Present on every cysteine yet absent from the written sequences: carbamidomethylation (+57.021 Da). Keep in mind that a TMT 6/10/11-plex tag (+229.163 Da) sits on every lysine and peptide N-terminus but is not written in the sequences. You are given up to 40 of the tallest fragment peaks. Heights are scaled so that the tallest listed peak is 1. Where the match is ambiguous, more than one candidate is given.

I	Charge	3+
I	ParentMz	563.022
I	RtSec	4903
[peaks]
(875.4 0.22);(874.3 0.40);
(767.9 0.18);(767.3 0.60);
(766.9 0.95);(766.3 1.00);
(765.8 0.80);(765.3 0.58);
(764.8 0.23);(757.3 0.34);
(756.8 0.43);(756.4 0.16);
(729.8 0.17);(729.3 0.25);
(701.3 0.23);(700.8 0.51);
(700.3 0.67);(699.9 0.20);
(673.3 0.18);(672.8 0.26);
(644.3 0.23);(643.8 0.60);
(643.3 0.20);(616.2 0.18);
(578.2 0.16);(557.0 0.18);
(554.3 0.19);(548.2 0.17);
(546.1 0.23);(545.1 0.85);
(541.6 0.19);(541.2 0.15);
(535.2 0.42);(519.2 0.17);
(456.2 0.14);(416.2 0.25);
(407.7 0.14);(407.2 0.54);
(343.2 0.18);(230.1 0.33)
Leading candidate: LLKPGGMMLLR
Conf.: confident, 99%
PTMs: only the fixed ones; Share of listed intensity explained: 29%; Source protein: tRNA N(3)-cytidine methyltransferase METTL2A (METTL2A, Q96IZ6)
Annotated peaks:
| m/z | ion |
|---|---|
| 874.3 | y8+ |
| 616.2 | y9++ +K |
| 672.8 | y10++ +L |
| 343.2 | b1+ +L |
| 407.2 | b3++ +LK |
| 578.2 | b7++ |
| 643.8 | b8++ +M |
| 700.3 | b9++ +L |
| 756.8 | b10++ +L |
| 456.2 | b2+ or b4++ |
| 557.0 | precursor-H2O+++ |
| 875.4 | y8+ iso1 |

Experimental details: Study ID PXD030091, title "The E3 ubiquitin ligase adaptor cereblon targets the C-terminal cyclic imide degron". Species listed for the study: Homo sapiens and Bos taurus. The peptides come from proteins digested with trypsin. Instrument: Orbitrap Fusion Lumos; fragmentation: CID. The fragment scans are low resolution (about ±0.5 m/z).